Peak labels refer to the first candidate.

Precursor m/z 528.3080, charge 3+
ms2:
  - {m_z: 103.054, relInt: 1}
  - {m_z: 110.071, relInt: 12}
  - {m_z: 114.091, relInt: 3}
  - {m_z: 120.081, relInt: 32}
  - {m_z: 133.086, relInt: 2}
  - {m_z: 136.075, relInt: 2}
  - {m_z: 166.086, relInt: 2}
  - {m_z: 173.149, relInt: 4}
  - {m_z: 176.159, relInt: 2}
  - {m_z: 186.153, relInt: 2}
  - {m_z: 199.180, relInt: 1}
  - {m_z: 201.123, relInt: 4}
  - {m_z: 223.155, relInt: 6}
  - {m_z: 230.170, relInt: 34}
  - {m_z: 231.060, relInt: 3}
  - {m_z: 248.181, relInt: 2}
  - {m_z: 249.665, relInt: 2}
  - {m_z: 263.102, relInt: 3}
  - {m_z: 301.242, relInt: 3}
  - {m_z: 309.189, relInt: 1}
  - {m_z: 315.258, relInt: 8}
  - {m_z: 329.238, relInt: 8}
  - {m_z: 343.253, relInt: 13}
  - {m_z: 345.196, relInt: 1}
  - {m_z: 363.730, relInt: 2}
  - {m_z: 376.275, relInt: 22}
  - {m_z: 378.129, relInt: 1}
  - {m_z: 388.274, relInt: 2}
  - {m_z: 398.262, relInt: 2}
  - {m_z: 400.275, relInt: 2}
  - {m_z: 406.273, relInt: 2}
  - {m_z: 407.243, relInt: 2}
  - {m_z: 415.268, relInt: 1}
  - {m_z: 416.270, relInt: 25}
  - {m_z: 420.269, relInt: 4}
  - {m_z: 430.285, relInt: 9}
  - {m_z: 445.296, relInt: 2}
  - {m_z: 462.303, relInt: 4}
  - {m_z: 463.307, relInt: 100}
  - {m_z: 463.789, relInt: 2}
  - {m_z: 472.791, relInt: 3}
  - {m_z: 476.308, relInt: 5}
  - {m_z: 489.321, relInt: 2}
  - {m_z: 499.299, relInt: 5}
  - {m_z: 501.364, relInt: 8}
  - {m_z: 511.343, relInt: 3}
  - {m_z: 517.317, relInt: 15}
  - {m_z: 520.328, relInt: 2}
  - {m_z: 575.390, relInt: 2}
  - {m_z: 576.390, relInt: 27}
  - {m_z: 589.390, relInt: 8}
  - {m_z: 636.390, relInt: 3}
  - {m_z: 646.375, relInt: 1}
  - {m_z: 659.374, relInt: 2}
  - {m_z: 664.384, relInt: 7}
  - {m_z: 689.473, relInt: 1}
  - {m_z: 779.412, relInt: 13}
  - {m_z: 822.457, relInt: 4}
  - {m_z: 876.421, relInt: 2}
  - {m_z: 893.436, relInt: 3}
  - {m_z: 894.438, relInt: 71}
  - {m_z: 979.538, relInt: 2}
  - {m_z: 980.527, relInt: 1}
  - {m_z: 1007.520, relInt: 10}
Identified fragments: {"376.275": "y1", "463.307": "y2", "576.390": "y3", "689.473": "y4", "343.253": "b1", "430.285": "b2", "517.317": "b3", "664.384": "b4", "779.412": "b5", "894.438": "b6", "1007.520": "b7", "445.296": "y2-H2O", "646.375": "b4-H2O", "876.421": "b6-H2O", "315.258": "a1", "489.321": "a3", "636.390": "a4", "201.123": "internal-IS", "231.060": "internal-DD", "263.102": "internal-FD", "378.129": "internal-FDD", "120.081": "F immonium", "230.170": "cleaved tag"}
Likeliest peptide: (tmt)-ISSFDDLISK(tmt)
Confidence in the match: 0.99
Molecular formula: C66[13C]8H121N13[15N]2O22
Calculated mass: 1581.9020 Da
Matched intensity: 72%
Bond coverage: 9 of 9
Peptide ends: one end was not made by the enzyme
Residues the ladder does not order: none

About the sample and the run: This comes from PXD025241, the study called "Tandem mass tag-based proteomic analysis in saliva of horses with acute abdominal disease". The sample was prepared from Equus caballus. Conditions of this sample: material: saliva; mixed conditions: acute abdominal disease and healthy horses with pooled internal standard. The enzyme used for digestion was trypsin. The spectra were recorded on Q Exactive Plus.